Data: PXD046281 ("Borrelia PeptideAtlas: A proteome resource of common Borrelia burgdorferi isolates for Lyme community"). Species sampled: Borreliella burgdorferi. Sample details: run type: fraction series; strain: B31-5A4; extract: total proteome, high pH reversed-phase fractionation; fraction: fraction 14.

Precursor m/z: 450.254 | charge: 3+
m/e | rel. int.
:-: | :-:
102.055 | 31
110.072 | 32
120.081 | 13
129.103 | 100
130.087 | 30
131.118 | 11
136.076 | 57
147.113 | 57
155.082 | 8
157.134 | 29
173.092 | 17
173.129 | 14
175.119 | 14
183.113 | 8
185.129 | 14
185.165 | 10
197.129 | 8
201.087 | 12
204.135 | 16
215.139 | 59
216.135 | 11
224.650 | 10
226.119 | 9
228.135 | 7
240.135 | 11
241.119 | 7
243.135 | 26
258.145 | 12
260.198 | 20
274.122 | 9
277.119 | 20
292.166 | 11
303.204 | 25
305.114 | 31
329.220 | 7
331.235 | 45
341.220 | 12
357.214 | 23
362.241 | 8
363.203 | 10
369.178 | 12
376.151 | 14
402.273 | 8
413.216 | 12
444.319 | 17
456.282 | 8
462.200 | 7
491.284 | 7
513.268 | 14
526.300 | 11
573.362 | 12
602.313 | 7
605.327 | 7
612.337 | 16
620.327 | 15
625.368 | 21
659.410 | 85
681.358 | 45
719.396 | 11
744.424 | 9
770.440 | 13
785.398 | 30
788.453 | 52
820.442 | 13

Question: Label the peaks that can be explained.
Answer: y1+ (147.11), y2+ (260.20), y3+ (331.24), y4+ (444.32), y5+ (573.36), y1-H2O+ (129.10), y1-NH3+ (130.09), imm(E) (102.06), imm(Y) (136.08)

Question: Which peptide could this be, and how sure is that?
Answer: [+42.0106]-EKIAYEEIALK, probability 90%

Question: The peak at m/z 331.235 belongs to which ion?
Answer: The peak at m/z 331.235 is the ion y3+, which here means the last 3 residues (ALK), charge 1+.

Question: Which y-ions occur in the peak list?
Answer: y1, y2, y3, y4 and y5.